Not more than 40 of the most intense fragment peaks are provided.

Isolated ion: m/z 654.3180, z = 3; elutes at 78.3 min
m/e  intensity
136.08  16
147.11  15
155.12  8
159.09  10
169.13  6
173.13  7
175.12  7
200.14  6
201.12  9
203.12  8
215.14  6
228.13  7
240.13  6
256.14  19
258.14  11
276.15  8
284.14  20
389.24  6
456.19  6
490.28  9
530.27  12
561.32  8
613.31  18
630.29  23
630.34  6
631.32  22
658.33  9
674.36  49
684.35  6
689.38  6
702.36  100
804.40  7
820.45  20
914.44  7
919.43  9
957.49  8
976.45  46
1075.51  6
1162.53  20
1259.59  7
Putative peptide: RMIETAPWGDDQATIEK, probability 0.99
Chemical formula: C84H133N23O29S
Bond coverage: 13 of 16
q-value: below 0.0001
Protein match: Desmoplakin (DSP, A0A671Y523)
Organism: Sparus aurata
Peak assignments:
147.11: y1
276.15: y2
389.24: y3
490.28: y4
561.32: y5
689.38: y6
804.40: y7
919.43: y8
976.45: y9
1162.53: y10
1259.59: y11
630.29: y11++
530.27: b4
631.32: b5
702.36: b6
258.14: y2-H2O
613.31: b5-H2O
684.35: b6-H2O
674.36: a6
215.14: int. TI
256.14: int. PW-CO
284.14: int. PW
456.19: int. PWGD
159.09: Imm-W

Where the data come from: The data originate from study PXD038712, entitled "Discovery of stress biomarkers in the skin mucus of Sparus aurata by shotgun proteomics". Sample: Sparus aurata. Recorded for this sample: material: skin mucus; treatment: hypoxia. Protein cleavage by trypsin. Instrument for these spectra: Q Exactive.